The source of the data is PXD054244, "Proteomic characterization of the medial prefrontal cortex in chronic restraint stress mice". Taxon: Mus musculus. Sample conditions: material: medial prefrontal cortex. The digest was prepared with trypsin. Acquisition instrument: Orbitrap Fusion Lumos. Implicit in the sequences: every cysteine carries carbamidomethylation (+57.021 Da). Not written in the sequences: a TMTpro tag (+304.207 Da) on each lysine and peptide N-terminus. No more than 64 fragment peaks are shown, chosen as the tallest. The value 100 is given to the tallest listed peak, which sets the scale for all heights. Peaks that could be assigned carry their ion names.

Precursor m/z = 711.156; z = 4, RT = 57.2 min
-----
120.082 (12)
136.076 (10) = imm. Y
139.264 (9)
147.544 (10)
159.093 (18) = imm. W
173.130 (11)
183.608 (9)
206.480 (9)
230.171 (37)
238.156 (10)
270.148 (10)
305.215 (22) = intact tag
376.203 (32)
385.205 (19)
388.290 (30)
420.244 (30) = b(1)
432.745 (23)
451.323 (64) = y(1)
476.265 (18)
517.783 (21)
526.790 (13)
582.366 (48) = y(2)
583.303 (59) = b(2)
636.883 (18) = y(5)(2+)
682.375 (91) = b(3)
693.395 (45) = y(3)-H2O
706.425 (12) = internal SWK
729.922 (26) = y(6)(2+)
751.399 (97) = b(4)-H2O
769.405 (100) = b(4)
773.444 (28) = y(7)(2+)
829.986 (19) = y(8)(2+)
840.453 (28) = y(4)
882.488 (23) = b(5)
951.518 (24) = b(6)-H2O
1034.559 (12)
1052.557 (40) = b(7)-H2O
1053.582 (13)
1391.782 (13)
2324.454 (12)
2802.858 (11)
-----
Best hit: DYVSLSTILSWKEEMK
Match probability: 99%
Molecular formula: C111[13C]21H212N22[15N]6O37S; Monoisotopic mass: 2840.5816 Da; Protein: ADP-ribose glycohydrolase MACROD2 (Macrod2, Q3UYG8); Species: Mus musculus; Precursor neutral mass: 2840.595 Da